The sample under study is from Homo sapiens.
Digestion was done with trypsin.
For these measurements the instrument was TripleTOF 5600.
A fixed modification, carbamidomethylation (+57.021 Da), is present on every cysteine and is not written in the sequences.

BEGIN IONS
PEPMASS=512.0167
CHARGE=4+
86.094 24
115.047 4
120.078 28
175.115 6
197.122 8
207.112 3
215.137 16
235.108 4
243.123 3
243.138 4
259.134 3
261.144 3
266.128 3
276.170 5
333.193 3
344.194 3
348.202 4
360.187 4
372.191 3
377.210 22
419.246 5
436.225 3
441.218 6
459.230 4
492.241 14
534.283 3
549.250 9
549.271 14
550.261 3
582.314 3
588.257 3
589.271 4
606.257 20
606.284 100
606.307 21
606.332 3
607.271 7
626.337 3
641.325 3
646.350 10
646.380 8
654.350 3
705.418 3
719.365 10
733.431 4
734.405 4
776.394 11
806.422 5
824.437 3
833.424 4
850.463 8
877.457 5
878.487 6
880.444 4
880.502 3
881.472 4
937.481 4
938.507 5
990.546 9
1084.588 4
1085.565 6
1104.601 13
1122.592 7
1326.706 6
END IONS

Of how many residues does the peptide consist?
19 residues.

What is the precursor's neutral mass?
2044.038 Da. Working: subtract the proton mass 1.00728 from the m/z, then multiply by 4.

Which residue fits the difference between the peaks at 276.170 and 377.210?
Gap: 101.040 | Match: threonine (T) | Residue mass: 101.048

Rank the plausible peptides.
* ELFSPLHALNFGIGGDTTR, very strong, 99%

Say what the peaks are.
Imm-L/I 86.094, Imm-F 120.078, int FS-CO 207.112, a2 215.137, int FS 235.108, b2 243.138, y5-H2O++ 266.128, y2 276.170, int PLH 348.202, y7++ 360.187, b3-H2O 372.191, y3 377.210, b4-H2O 459.230, y4 492.241, y5 549.271, y6 606.284, b11-H2O++ 626.337, y7 719.365, y8 776.394, b7-H2O 806.422, b7 824.437, b8-H2O 877.457, b9-H2O 990.546, b10-H2O 1104.601, b10 1122.592, b12 1326.706

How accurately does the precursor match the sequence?
Theory gives m/z 512.0167; the error is then 0.0 ppm.

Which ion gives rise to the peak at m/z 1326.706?
The signal at m/z 1326.706 is annotated b12: the first 12 residues (ELFSPLHALNFG), charge 1+.

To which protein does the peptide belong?
Platelet-activating factor acetylhydrolase IB subunit alpha2 (PAFAH1B2, P68402), residues 61 to 79.